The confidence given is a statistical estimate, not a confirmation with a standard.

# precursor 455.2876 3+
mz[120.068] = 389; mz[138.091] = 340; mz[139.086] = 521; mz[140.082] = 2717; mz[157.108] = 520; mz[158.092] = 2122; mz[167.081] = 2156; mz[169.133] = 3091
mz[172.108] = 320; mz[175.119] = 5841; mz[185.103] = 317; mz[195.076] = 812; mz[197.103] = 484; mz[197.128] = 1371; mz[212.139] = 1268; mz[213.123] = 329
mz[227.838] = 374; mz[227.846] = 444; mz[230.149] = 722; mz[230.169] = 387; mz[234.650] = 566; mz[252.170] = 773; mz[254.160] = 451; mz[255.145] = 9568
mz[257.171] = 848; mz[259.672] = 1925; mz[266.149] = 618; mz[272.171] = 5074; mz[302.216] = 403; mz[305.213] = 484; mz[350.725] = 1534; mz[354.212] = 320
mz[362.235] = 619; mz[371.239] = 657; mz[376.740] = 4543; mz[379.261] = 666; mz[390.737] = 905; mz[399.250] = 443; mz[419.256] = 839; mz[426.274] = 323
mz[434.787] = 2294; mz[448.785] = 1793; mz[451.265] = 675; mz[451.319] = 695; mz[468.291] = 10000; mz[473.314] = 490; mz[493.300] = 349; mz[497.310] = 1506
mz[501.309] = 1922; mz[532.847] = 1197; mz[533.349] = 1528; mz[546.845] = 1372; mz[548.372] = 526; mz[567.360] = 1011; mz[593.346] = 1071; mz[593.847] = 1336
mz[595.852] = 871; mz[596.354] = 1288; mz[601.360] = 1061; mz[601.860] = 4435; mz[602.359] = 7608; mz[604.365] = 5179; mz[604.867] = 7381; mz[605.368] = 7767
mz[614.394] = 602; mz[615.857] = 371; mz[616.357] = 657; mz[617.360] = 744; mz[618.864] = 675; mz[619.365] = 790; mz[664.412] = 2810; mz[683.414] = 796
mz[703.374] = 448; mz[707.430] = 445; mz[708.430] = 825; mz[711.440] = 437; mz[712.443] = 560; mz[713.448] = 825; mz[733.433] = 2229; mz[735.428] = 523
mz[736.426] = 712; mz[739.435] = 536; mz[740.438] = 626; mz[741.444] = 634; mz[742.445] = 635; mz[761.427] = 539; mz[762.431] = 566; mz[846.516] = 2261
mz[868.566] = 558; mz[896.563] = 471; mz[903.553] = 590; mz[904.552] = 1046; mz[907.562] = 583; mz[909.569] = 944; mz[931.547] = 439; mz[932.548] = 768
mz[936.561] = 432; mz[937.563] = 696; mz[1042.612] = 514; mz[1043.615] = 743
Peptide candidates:
  (+304.21)-GRLS(-18.01)PVPVPR, good, 90%
Molecular formula: C56[13C]7H107N17[15N]2O14
Calculated monoisotopic mass: 1362.8420 Da
Matched intensity: 41%
Taxon: Homo sapiens
Residues the ladder does not order: none
Marked peaks:
175.119: y1
272.171: y2
371.239: y3
468.291: y4
234.650: y4++
567.360: y5
664.412: y6
733.433: y7
846.516: y8
362.235: b1
259.672: b2++
350.725: b4++
399.250: b5++
896.563: b6
448.785: b6++
497.310: b7++
546.845: b8++
157.108: y1-H2O
158.092: y1-NH3
254.160: y2-H2O
255.145: y2-NH3
354.212: y3-NH3
451.265: y4-NH3
493.300: y9-NH3++
501.309: b2-NH3
614.394: b3-NH3
683.414: b4-NH3
390.737: b5-NH3++
868.566: a6
266.149: internal S(-18.01)PV
305.213: tag ion

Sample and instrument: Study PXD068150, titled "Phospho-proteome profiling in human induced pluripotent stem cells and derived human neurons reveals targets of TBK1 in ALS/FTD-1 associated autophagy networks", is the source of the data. The sample was obtained from Homo sapiens. Enzymatic digestion was performed using trypsin. Ions fragmented via HCD.